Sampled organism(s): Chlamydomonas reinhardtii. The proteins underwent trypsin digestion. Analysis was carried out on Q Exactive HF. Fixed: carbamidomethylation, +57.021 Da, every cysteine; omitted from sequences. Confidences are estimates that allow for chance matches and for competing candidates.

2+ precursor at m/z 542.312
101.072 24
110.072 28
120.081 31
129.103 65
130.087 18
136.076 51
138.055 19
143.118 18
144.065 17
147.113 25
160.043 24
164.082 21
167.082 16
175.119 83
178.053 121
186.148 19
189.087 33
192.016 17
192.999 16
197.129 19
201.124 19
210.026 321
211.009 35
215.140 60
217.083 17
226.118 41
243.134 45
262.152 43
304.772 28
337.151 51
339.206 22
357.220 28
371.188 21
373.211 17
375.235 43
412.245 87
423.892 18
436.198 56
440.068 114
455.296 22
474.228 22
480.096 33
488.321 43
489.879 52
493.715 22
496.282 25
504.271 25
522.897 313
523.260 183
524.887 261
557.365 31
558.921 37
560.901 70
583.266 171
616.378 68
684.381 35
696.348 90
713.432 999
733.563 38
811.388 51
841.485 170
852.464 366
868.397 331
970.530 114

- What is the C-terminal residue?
  R, arginine.

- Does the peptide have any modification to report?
  No reportable modification.

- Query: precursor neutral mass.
  M = (m/z − 1.00728) × 2 = 1082.609 Da.

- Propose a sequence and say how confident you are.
  LEQPQLLSR
Estimated probability: 0.99
Other possibilities: -

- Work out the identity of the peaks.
  - immonium Q, 101.072
- y1, 175.119
- a2, 215.140
- b2, 243.134
- y2, 262.152
- int PQL, 339.206
- y6^2, 357.220
- b3, 371.188
- y3, 375.235
- y7-H2O^2, 412.245
- y4, 488.321
- y5, 616.378
- y6, 713.432
- y7, 841.485
- y8, 970.530

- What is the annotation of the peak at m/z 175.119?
  m/z 175.119 corresponds to y1, i.e. the last residue (R), charge 1+.